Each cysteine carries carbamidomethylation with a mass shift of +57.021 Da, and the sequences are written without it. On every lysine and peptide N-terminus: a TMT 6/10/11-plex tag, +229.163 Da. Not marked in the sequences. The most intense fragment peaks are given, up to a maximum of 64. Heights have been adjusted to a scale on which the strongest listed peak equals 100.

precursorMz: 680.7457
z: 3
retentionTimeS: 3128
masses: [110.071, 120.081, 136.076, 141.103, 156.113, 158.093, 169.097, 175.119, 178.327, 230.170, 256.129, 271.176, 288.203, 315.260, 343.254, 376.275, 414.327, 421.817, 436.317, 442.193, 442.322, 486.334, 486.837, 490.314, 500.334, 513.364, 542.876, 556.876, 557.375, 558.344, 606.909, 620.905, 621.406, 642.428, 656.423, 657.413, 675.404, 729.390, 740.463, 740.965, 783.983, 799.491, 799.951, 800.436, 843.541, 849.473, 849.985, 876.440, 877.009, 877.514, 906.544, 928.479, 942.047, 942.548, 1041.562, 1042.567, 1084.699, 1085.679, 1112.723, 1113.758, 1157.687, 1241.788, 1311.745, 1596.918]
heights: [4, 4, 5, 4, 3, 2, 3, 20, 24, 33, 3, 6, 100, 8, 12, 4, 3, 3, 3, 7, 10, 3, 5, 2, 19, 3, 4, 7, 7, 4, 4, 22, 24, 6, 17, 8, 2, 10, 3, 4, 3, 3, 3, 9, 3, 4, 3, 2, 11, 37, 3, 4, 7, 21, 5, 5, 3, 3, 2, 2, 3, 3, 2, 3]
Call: LVAKEIQAPASADIR - 99%
Modifications: only the fixed ones
Theoretical neutral mass: 2039.2145 Da
Matched intensity: 66%
Protein's organism: Homo sapiens
Order taken from the database: K4-E5, P9-A10, A12-D13
Annotated peaks:
- 141.103: internal AP-CO
- 158.093: y1-NH3
- 169.097: internal AP
- 175.119: y1
- 230.170: tag ion
- 256.129: internal PAS
- 271.176: y2-NH3
- 288.203: y2
- 315.260: a1
- 343.254: b1
- 414.327: a2
- 442.193: internal PASAD
- 442.322: b2
- 500.334: b5(2+)
- 513.364: b3
- 556.876: b6(2+)
- 557.375: b6(2+) 13C
- 558.344: internal AKE
- 620.905: b7(2+)
- 621.406: b7(2+) 13C
- 656.423: b8(2+)
- 657.413: internal VAKE
- 729.390: y7
- 740.463: b10(2+)
- 740.965: b10(2+) 13C
- 783.983: b11(2+)
- 799.951: y13(2+)
- 877.009: b13(2+)
- 928.479: y9
- 1041.562: y10
- 1042.567: y10 13C

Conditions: Biological source: Homo sapiens. Experimental condition: material: cultured cells. Enzyme used for proteolysis: trypsin. Peptides were fragmented with HCD and the spectra were recorded on Orbitrap Fusion Lumos.